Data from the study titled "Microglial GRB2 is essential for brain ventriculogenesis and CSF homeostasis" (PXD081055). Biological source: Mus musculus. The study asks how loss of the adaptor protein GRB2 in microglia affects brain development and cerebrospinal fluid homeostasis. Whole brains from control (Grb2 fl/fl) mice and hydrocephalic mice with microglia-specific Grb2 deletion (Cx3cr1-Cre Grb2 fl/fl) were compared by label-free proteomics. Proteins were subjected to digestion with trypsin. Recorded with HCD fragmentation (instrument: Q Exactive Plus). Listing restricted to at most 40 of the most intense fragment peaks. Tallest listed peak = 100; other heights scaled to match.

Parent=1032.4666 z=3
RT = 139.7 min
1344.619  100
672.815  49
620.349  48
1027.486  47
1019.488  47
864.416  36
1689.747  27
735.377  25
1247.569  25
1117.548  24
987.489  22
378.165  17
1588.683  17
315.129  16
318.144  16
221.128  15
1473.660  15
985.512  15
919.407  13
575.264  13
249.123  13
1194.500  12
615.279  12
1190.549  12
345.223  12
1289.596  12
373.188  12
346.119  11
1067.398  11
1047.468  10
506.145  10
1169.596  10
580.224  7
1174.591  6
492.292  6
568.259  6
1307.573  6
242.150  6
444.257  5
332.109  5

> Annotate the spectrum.
y3 +GIR at 345.223, y4 +F at 492.292, y6 +GA at 620.349, y7 +D at 735.377, y8 +E at 864.416, y9 +Y at 1027.486, y10 +Y at 1190.549, y11 +G at 1247.569, y12 +P at 1344.619, y12(2+) at 672.815, y13 +E at 1473.660, y14 +D at 1588.683, y15 +T at 1689.747, b2 +TF at 249.123, b5 +SDE at 580.224, b8 +PLE at 919.407, b10 +AG at 1047.468, b11 +M(ox) at 1194.500, b12 +I at 1307.573, y11-H2O(2+) at 615.279, b3-H2O at 318.144, a2 at 221.128, internal SDE at 332.109

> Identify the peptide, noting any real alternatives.
TFSDEPLEAGM(ox)IVTDEPGYYEDGAFGIR - near certain, 99%

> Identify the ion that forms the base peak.
The signal at m/z 1344.619 corresponds to y12, namely the last 12 residues (PGYYEDGAFGIR), charge 1+.

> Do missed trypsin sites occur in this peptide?
Missed sites: 0.

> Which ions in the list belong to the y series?
y3, y4, y6, y7, y8, y9, y10, y11, y12, y13, y14 and y15.

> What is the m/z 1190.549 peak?
m/z 1190.549 is y10: the last 10 residues (YYEDGAFGIR), charge 1+.